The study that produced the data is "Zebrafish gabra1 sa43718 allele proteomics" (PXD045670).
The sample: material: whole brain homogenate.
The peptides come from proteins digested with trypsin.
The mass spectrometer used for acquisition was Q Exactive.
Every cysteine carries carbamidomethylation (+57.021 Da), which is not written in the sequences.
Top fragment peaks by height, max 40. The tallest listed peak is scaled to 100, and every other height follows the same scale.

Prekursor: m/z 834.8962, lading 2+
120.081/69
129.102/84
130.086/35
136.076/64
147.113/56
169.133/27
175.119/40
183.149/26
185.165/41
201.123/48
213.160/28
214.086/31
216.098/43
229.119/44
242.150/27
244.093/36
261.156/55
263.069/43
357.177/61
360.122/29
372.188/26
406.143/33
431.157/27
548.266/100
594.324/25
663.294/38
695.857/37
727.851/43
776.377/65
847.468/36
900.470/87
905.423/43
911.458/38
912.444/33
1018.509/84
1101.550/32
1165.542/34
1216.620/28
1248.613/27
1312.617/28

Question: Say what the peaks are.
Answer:
mz,ion
120.081,imm(F)
129.102,y1-H2O
130.086,y1-NH3
147.113,y1
201.123,a2
216.098,internal DQ-CO
229.119,b2
244.093,internal DQ
261.156,y2
357.177,b3
372.188,y3-H2O
548.266,y5
663.294,y6
776.377,y7
905.423,y8
1018.509,y9
1101.550,y10-CH4SO
1165.542,y10
1248.613,y11-CH4SO
1312.617,y11

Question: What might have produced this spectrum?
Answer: IDQFM(ox)LELDGTENK
Estimated confidence: near certain

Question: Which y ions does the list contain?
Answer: y1, y2, y5, y6, y7, y8, y9, y10 and y11.

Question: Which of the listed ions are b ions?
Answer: b2 and b3.

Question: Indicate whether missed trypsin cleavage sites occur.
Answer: No missed sites.